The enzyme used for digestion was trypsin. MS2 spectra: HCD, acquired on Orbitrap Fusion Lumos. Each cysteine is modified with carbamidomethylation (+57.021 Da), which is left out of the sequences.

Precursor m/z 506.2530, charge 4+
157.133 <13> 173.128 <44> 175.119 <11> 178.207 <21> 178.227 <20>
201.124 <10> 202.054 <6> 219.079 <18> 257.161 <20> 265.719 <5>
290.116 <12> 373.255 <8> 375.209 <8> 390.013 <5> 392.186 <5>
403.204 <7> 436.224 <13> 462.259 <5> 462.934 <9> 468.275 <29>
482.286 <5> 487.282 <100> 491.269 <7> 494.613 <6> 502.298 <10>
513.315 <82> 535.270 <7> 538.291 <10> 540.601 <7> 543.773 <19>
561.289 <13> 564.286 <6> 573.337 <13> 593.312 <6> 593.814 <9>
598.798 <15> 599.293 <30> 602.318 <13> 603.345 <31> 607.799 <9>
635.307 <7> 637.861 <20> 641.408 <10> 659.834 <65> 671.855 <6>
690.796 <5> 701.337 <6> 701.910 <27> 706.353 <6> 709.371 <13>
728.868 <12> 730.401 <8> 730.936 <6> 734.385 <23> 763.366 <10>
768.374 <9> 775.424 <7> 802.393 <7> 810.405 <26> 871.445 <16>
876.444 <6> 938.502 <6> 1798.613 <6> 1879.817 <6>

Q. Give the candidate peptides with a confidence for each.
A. AM[+15.9949]AIYK[+114.0429]QSQHMTEVVR, probability 99%

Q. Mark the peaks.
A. y1 = 175.119; y3 = 373.255; y4 = 502.298; y5 = 603.345; y6 = 734.385; y7 = 871.445; y7^2 = 436.224; y9^2 = 543.773; y10^2 = 607.799; y11^2 = 728.868; y12^2 = 810.405; y12^3 = 540.601; b2 = 219.079; b3 = 290.116; b4 = 403.204; y2-17 = 257.161; y10-18^2 = 598.798; y10-17^2 = 599.293

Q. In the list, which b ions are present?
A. b2, b3 and b4.

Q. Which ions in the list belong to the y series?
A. y1, y3, y4, y5, y6, y7, y9, y10, y11 and y12.

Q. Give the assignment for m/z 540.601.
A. m/z 540.601 corresponds to y12^3, i.e. the last 12 residues (YKQSQHMTEVVR), charge 3+.

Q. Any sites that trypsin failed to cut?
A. Count: 0.